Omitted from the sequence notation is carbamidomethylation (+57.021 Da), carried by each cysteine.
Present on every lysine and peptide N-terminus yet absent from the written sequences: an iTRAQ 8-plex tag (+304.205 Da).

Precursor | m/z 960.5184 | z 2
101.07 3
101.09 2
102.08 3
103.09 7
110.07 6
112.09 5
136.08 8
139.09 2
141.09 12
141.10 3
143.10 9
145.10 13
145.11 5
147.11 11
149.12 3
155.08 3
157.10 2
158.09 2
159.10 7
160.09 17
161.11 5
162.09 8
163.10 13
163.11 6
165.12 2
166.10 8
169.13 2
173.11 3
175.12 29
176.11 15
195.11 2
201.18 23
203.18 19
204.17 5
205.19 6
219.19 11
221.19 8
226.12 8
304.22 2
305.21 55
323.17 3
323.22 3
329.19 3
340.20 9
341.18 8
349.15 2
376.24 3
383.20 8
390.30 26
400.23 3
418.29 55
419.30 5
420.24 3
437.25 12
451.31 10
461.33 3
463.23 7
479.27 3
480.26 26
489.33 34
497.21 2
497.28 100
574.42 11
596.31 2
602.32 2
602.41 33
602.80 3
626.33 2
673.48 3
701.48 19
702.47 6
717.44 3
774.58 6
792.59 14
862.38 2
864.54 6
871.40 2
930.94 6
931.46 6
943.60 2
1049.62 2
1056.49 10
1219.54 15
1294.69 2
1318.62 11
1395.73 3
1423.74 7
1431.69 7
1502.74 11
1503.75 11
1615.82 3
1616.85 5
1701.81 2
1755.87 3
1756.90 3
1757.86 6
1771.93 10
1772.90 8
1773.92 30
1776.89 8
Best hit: IALVYGQMNEPPGAR (99%)
Modified residues: only the fixed ones
Chemical formula: C78[13C]7H138N23[15N]O24S
Calculated monoisotopic mass: 1919.0242 Da
Intensity explained: 55%
Backbone bonds with an ion: 10 of 14
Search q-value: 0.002
Protein match: ATP synthase subunit beta (atpD, B0JFM7)
Position in protein: 221-235
Observed mass: 1919.022 Da
Residues the ladder does not order: G6-Q7, M8-N9, P12-A14
Peak assignments: Q immonium 101.07; R-NH3 immonium 112.09; Y immonium 136.08; int(PG) 155.08; y1-NH3 158.09; y1 175.12; int(PP) 195.11; int(PGA) 226.12; whole tag 305.21; int(PPGA) 323.17; int(YGQ) 349.15; y4-NH3 383.20; a1 390.30; y4 400.23; b1 418.29; a2 461.33; y5-NH3 480.26; b2 489.33; y5 497.28; a3 574.42; b3 602.41; y6 626.33; a4 673.48; b4 701.48; b5 864.54; y8 871.40; b7 1049.62; y10 1056.49; y11 1219.54; b9 1294.69; y12 1318.62; b10 1423.74; y13 1431.69; y14 1502.74; b11-NH3 1503.75

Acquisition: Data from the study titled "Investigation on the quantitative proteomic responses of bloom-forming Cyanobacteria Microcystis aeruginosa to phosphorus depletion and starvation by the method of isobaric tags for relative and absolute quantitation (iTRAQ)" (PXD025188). Sample organism: Microcystis aeruginosa. Experimental condition: strain: FACHB-905; material: cells; medium: BG-11 with varied phosphorus; time: 7 days; mixed conditions: phosphorus 5.4 mg/L (2 replicates), 0.054 mg/L (3 replicates), 0 mg/L (3 replicates); fraction: SCX fraction 8. The peptides come from proteins digested with trypsin. The spectra come from Q Exactive HF, and fragmentation was by HCD.